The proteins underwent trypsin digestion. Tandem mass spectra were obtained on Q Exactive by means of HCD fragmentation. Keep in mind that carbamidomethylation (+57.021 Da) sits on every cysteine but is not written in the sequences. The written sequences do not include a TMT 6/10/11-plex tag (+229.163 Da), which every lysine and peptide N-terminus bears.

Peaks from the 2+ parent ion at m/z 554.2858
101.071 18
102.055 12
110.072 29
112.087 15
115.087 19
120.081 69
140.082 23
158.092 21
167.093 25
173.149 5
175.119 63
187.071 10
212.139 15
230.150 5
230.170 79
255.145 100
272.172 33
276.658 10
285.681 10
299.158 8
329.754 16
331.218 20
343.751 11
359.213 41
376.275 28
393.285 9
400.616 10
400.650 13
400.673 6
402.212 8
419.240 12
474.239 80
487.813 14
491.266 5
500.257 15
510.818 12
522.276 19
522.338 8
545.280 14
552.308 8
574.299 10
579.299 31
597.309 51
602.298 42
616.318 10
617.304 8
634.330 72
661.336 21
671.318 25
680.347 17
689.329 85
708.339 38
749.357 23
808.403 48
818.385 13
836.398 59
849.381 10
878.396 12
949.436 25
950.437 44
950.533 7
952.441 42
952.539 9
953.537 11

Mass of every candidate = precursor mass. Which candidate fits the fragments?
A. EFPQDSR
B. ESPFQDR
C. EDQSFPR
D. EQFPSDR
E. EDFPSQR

Choice C, EDQSFPR. b and y ion matches: 4 for A, 3 for B, 10 for C, 5 for D and 5 for E.

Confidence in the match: confident
Fragment annotation: 175.119: y1; 272.172: y2; 419.240: y3; 634.330: y5; 749.357: y6; 359.213: b1; 474.239: b2; 602.298: b3; 689.329: b4; 836.398: b5; 158.092: y1-NH3; 255.145: y2-NH3; 402.212: y3-NH3; 616.318: y5-H2O; 617.304: y5-NH3; 671.318: b4-H2O; 818.385: b5-H2O; 331.218: a1; 574.299: a3; 661.336: a4; 808.403: a5; 545.280: prec-H2O^2; 101.071: imm Q; 102.055: imm E; 112.087: imm R-NH3; 120.081: imm F; 230.170: cleaved tag